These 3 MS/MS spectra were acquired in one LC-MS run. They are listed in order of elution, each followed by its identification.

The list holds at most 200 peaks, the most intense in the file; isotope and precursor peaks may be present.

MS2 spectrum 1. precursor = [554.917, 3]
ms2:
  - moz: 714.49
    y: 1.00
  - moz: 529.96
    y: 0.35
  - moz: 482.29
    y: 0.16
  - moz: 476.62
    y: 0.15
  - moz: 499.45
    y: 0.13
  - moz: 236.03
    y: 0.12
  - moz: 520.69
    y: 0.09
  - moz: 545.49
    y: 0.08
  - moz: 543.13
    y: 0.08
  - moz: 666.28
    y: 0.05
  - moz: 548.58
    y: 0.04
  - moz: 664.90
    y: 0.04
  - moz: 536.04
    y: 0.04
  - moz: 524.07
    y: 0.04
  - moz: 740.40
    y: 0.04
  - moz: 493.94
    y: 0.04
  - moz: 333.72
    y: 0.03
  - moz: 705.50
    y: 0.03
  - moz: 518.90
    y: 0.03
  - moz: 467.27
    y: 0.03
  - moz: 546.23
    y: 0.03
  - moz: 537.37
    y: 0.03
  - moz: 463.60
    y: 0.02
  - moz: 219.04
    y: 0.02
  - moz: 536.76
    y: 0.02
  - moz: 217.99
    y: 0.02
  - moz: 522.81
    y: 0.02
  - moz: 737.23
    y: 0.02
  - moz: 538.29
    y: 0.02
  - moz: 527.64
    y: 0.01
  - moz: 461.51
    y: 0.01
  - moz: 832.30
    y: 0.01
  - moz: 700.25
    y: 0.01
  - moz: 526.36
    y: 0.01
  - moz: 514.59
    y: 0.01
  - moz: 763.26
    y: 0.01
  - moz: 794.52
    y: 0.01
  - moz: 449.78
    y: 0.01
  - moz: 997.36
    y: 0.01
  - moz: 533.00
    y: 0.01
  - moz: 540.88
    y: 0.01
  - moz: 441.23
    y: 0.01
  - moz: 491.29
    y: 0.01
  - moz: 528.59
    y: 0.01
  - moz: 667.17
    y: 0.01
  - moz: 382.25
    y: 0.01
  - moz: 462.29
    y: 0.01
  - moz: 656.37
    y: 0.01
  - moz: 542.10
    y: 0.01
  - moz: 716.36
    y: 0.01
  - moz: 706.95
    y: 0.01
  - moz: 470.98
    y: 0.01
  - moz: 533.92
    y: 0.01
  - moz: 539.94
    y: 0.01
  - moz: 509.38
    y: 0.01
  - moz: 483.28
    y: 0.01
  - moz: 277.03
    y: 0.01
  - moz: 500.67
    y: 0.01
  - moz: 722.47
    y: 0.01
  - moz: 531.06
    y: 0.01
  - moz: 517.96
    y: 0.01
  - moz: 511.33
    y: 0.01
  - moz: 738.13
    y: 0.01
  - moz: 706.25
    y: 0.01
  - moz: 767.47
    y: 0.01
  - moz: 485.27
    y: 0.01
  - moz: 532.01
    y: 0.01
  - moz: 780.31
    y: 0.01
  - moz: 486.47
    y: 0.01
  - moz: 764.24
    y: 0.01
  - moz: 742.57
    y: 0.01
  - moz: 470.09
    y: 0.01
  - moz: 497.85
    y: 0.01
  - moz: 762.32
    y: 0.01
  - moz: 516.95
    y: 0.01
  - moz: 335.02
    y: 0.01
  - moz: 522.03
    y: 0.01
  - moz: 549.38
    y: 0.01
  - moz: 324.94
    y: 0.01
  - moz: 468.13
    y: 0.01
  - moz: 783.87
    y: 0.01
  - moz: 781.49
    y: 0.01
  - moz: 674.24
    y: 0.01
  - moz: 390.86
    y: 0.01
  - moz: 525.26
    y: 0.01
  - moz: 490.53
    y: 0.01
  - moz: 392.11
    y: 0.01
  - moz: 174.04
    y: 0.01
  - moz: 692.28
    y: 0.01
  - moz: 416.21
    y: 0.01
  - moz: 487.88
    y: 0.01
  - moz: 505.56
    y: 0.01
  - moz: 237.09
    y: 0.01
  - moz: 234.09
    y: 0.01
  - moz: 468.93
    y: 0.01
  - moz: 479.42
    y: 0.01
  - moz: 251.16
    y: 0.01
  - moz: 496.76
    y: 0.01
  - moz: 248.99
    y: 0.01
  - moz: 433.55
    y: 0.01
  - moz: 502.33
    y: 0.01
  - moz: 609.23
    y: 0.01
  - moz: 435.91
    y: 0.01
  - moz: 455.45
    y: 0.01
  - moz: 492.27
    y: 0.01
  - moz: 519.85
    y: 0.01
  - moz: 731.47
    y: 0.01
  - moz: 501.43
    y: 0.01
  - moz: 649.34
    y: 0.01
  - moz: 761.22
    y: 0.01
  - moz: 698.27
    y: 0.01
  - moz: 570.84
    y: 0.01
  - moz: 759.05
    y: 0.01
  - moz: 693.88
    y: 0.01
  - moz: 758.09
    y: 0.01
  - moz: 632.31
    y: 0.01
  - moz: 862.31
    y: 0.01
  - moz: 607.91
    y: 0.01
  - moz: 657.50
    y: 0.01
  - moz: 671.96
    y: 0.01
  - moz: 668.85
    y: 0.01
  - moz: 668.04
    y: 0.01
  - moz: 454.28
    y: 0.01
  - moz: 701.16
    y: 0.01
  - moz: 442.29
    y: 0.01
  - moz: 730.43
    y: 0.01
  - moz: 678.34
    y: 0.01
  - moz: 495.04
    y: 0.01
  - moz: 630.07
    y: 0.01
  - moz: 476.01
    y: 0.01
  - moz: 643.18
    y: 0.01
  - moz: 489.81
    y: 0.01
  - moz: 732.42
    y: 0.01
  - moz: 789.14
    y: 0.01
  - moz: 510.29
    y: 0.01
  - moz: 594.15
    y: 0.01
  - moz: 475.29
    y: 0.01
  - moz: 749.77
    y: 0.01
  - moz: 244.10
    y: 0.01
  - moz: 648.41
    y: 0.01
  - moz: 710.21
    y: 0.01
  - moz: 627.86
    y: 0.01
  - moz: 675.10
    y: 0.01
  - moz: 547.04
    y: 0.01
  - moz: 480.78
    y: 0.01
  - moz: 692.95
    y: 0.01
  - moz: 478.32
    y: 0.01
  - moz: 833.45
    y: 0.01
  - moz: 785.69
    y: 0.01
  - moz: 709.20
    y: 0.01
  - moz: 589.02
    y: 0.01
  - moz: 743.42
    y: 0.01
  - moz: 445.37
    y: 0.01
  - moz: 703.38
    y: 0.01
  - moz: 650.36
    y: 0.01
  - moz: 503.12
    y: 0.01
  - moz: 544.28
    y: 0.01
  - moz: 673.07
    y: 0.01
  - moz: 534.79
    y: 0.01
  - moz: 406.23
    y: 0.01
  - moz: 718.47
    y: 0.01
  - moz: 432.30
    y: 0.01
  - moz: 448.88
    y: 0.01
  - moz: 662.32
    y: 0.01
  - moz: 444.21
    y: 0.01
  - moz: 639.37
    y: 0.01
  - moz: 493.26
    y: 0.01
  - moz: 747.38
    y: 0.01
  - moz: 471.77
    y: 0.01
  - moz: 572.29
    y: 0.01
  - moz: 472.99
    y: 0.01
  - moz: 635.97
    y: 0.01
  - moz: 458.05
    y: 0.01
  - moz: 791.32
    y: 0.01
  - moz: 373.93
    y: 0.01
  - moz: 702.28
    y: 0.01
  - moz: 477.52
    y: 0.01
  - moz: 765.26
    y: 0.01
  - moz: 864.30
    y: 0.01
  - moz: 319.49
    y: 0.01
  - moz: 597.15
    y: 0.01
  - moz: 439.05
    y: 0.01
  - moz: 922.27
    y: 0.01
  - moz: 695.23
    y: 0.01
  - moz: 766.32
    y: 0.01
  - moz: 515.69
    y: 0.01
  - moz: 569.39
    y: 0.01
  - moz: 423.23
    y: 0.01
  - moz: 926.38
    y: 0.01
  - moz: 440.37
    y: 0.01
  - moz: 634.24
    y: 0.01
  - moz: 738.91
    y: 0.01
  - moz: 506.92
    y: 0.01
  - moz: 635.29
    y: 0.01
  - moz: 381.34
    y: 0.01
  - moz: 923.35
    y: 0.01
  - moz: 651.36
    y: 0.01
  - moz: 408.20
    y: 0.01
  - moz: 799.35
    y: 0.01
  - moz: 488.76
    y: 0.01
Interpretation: IHTGEQPYKC(+57.02)NVC(+57.02)G, probability 0.99
Modified residues: carbamidomethylation on C10 and carbamidomethylation on C13; Monoisotopic mass: 1661.7290 Da; Neutral mass: 1661.729 Da
Fragment matches: 236.03 = y2 | 333.72 = b6²⁺ | 463.60 = b8²⁺ | 476.62 = b12³⁺ | 499.45 = y8²⁺ | 518.90 = b9-H2O²⁺ | 529.96 = b13³⁺ | 664.90 = b11²⁺ | 666.28 = b6 | 667.17 = b6 isotope | 705.50 = b12-H2O²⁺ | 714.49 = b12²⁺

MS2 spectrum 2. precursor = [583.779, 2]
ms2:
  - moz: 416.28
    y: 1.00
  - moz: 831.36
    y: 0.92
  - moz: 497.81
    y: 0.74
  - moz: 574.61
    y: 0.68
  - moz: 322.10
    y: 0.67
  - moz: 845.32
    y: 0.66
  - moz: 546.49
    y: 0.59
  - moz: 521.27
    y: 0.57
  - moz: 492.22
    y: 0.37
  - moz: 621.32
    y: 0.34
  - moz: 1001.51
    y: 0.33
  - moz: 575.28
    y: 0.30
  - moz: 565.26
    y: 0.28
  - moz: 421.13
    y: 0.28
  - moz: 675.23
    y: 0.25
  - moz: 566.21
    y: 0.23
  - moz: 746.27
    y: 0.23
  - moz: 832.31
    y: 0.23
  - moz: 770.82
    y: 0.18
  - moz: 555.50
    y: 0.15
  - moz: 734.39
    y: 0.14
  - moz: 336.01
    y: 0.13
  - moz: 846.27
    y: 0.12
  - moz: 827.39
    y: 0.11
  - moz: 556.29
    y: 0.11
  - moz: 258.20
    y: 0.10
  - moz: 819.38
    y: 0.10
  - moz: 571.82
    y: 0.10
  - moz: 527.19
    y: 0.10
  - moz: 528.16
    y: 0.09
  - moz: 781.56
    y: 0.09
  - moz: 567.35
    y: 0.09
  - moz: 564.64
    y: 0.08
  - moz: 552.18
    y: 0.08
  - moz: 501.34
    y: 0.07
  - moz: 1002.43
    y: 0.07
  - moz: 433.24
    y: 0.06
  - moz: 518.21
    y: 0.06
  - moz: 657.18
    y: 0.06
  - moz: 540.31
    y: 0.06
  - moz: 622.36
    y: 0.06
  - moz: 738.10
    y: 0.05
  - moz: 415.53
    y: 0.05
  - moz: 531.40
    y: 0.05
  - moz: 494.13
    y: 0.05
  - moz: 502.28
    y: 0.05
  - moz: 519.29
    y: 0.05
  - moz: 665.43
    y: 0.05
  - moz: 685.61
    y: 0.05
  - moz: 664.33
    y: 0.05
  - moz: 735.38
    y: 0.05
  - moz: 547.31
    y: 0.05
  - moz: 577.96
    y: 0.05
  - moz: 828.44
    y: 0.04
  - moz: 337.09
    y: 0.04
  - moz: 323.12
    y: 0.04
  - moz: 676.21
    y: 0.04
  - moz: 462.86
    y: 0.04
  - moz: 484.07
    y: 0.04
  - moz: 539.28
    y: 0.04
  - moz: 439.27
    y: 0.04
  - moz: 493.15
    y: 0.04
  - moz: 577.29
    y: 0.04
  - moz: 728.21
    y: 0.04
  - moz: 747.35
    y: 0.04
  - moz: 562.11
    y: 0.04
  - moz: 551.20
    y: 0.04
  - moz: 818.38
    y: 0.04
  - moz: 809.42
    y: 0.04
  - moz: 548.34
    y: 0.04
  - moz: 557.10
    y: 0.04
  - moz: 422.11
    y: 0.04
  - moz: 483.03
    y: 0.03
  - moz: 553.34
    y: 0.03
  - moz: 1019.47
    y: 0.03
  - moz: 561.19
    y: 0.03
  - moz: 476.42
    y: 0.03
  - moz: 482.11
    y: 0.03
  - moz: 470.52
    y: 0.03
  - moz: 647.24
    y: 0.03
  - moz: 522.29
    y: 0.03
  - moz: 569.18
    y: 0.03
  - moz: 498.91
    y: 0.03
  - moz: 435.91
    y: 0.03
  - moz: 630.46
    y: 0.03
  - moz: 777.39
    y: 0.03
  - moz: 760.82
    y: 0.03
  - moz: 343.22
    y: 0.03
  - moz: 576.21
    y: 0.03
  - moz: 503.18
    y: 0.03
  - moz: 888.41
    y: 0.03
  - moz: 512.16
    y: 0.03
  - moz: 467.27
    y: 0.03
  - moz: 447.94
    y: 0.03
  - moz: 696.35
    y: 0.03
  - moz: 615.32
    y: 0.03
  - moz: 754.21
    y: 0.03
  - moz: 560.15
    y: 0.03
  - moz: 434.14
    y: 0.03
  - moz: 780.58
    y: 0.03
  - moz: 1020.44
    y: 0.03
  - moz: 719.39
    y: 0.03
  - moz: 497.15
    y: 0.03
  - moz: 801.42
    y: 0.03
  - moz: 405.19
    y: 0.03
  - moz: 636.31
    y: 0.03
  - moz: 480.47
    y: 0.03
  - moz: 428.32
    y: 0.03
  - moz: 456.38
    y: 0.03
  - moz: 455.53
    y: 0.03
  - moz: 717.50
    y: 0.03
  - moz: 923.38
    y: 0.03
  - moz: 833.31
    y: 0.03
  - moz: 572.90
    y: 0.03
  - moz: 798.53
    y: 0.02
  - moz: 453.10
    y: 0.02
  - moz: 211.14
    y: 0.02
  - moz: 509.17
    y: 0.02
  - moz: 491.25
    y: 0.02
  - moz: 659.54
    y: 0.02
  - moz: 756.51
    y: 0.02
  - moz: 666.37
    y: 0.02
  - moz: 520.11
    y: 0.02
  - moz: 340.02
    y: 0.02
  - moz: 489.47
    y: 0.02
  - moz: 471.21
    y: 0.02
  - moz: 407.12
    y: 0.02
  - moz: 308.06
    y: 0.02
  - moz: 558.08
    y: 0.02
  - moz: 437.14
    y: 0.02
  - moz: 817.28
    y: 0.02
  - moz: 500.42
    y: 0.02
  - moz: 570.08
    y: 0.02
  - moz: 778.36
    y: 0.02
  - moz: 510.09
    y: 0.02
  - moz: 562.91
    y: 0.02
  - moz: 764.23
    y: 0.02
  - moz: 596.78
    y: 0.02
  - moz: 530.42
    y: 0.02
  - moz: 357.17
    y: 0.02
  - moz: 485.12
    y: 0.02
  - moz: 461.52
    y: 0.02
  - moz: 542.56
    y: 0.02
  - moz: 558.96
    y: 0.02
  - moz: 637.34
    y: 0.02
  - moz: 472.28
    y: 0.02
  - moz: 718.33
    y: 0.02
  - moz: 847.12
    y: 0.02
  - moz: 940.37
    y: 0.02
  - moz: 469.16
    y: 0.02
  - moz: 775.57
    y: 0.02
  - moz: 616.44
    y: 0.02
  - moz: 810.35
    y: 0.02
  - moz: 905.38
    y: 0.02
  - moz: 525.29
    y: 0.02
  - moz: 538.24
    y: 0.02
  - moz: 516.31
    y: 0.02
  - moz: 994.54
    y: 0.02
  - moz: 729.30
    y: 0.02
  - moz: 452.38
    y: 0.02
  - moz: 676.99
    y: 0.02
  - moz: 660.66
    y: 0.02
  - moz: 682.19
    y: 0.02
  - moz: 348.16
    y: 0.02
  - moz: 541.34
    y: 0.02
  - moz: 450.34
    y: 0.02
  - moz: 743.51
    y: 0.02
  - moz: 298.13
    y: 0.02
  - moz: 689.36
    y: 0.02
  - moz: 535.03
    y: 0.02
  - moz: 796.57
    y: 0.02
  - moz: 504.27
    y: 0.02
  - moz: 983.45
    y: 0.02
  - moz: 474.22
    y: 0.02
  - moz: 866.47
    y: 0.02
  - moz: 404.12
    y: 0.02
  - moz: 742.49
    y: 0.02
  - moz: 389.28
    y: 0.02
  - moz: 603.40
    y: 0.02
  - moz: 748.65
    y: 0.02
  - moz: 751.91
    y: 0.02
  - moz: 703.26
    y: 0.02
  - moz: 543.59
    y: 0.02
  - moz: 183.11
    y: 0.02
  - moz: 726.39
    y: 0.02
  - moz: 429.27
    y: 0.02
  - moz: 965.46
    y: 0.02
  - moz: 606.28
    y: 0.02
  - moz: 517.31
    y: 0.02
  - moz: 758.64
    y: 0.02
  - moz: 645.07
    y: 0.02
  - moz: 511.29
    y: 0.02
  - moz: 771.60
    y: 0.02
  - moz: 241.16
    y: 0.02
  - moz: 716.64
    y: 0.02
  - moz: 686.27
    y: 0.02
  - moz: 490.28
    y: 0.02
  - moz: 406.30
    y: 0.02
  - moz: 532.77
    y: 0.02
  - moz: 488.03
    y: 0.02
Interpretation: GDYPLEAVRM(+15.99), probability 0.99
Modified residues: oxidation on M10; Monoisotopic mass: 1165.5438 Da; Neutral mass: 1165.543 Da
Fragment matches: 308.06 = a3 | 322.10 = y2 | 336.01 = b3 | 416.28 = y7²⁺ | 421.13 = y3 | 422.11 = y3 isotope | 492.22 = y4 | 493.15 = y4 isotope | 497.81 = y8²⁺ | 555.50 = y9²⁺ | 574.61 = precursor-H2O²⁺ | 621.32 = y5 | 622.36 = y5 isotope | 675.23 = b6 | 676.21 = b6 isotope | 734.39 = y6 | 735.38 = y6 isotope | 746.27 = b7 | 747.35 = b7 isotope | 827.39 = b8-H2O | 828.44 = b8-H2O isotope | 831.36 = y7 | 832.31 = y7 isotope | 845.32 = b8 | 846.27 = b8 isotope | 1001.51 = b9 | 1002.43 = b9 isotope

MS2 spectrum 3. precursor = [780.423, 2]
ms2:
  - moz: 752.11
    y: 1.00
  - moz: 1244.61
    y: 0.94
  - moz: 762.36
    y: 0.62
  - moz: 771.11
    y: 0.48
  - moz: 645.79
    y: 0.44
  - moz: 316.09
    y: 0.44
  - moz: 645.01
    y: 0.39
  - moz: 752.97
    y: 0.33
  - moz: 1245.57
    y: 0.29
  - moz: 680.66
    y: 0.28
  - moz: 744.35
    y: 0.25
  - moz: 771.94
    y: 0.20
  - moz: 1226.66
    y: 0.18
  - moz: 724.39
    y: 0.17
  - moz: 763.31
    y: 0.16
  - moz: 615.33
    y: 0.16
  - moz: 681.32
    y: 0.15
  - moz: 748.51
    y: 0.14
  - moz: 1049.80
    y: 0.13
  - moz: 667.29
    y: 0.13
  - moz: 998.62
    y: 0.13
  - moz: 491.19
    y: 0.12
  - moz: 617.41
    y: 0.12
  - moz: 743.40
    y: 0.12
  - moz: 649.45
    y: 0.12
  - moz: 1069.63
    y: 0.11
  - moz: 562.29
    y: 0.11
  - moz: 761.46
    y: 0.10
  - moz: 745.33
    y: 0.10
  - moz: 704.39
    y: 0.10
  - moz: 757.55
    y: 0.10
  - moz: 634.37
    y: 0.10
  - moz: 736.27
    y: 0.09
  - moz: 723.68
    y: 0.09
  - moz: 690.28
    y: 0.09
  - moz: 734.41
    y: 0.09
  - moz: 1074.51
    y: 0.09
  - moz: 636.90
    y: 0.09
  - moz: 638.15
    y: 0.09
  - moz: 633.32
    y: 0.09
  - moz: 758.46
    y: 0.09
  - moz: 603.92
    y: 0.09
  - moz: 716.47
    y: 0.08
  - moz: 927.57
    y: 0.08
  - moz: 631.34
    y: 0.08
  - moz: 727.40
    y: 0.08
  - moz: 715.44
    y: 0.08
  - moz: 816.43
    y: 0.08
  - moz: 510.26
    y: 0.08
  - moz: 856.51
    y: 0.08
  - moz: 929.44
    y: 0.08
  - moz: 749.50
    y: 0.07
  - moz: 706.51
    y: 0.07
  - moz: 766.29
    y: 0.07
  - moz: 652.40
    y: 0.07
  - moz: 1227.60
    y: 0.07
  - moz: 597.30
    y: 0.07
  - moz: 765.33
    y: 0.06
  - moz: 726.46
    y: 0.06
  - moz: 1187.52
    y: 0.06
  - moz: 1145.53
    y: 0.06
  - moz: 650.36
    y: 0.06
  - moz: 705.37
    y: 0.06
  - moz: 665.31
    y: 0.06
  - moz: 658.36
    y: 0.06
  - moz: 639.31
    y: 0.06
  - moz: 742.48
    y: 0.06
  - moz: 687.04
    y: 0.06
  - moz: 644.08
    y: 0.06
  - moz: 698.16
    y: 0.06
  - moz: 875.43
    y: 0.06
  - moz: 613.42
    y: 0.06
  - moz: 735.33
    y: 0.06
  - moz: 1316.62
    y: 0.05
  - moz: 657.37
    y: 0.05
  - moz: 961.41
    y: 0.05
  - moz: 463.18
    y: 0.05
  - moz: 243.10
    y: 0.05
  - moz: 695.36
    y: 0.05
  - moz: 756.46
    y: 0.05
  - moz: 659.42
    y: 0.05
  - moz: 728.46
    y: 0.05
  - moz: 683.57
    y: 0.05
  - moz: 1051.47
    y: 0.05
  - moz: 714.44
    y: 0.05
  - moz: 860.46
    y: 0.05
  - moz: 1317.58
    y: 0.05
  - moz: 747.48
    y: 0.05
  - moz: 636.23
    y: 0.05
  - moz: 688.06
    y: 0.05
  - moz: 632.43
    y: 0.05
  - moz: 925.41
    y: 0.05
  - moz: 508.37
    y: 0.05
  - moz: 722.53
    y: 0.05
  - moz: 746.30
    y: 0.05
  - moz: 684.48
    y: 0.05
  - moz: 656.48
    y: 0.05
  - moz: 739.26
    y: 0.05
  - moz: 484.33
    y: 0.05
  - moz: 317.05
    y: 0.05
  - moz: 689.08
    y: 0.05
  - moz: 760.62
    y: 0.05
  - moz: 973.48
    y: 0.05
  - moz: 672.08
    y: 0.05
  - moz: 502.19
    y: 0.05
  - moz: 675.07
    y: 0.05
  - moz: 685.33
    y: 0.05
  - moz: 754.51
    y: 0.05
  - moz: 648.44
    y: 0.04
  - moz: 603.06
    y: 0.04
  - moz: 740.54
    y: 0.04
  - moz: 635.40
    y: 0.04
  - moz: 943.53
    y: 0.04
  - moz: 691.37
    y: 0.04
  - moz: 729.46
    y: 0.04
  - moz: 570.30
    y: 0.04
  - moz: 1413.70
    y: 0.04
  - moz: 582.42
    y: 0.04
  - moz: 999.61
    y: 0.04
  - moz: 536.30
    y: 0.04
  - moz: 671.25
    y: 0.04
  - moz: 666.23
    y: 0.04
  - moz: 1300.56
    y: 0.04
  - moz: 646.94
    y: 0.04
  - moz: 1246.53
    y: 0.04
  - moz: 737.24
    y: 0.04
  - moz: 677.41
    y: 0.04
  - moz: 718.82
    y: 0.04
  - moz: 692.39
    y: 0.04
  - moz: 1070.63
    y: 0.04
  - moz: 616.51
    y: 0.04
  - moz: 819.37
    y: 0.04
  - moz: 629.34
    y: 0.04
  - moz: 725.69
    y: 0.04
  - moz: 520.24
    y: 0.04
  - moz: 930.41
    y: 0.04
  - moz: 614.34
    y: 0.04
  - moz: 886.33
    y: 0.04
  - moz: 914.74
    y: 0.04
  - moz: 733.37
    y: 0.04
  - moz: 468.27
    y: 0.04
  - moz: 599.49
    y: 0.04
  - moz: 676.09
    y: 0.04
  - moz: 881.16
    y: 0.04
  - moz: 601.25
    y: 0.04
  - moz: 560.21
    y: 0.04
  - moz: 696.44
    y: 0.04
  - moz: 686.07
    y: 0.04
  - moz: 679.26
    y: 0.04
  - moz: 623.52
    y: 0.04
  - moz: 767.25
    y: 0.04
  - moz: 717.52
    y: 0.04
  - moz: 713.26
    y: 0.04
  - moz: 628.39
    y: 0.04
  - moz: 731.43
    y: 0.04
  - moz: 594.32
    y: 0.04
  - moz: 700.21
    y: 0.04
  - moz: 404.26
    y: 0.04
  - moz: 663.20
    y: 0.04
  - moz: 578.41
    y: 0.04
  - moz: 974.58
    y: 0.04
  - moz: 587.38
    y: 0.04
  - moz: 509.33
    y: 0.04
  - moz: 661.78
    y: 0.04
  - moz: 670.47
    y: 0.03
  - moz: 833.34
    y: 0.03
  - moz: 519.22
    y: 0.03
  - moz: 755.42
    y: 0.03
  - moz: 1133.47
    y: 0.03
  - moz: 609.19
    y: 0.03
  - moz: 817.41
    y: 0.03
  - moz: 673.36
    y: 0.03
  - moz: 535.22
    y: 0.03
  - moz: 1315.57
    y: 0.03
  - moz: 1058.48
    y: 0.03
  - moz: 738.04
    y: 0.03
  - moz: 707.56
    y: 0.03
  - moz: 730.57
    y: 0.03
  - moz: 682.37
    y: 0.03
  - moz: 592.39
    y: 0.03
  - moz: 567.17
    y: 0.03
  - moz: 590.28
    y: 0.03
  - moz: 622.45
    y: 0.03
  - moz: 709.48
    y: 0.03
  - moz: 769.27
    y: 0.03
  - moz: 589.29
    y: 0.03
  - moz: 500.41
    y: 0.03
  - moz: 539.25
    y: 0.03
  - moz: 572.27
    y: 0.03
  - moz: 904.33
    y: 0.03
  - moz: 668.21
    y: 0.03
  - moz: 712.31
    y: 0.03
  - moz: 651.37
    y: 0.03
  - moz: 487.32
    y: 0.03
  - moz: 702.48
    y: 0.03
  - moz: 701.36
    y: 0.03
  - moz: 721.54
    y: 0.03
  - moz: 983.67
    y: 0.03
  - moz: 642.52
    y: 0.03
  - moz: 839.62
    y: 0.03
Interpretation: LLSLGFLAQDSVPAE, probability 0.99
Modified residues: none; Monoisotopic mass: 1558.8243 Da; Neutral mass: 1558.831 Da
Fragment matches: 316.09 = y3 | 502.19 = y5 | 613.42 = b6-H2O | 617.41 = y6 | 631.34 = b6 | 716.47 = a7 | 744.35 = b7 | 771.11 = precursor-H2O²⁺ | 929.44 = y9 | 930.41 = y9 isotope | 943.53 = b9 | 1133.47 = y11 | 1145.53 = b11 | 1226.66 = b12-H2O | 1244.61 = b12 | 1245.57 = b12 isotope

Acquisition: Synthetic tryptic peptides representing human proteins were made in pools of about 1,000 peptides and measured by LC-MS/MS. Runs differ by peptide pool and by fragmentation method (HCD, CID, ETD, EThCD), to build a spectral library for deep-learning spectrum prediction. The sample: run type: standard; material: synthetic tryptic peptide pool. Fragmentation: CID; instrument: Orbitrap Fusion ETD. Fragment tolerance: 0.5 m/z. Source: synthetic peptides.